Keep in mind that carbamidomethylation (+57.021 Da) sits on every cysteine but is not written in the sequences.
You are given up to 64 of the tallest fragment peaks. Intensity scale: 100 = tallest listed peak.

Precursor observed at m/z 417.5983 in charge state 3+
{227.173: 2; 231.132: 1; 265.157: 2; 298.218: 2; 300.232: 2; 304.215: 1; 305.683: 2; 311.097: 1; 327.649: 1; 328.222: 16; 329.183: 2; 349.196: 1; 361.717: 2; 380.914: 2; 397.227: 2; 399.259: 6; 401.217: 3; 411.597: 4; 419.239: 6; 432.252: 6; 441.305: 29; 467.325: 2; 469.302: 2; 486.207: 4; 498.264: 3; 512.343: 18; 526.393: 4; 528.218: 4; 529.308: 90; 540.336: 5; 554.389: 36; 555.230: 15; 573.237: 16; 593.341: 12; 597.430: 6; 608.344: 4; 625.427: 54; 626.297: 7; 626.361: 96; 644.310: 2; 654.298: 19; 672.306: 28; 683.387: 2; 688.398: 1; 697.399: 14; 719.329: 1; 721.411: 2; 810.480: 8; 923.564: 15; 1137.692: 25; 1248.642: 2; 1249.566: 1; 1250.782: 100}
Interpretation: IK(hib)IIAPPERK, probability 45%
Explained peaks:
prec: 1250.78
y5: 626.36
y4: 529.31
b5: 625.43
b4: 554.39
b3: 441.31
y9: 1137.69
internal K(hib)IIA: 512.34
b2: 328.22
y8: 923.56
y6: 697.40
y7: 810.48
a5: 597.43
y3: 432.25
y5-H2O: 608.34
a4: 526.39
prec-H2O 3+: 411.60
y7-NH3 2+: 397.23
internal II: 227.17
y4 2+: 265.16
b5-H2O 2+: 304.22

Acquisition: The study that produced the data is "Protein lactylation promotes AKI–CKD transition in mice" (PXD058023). Sample organism: Mus musculus. The sample: material: kidney. The proteins were cleaved with trypsin. The mass spectrometer was timsTOF Pro. Where isotope peaks gave a fragment's charge, it was converted to its singly charged m/z.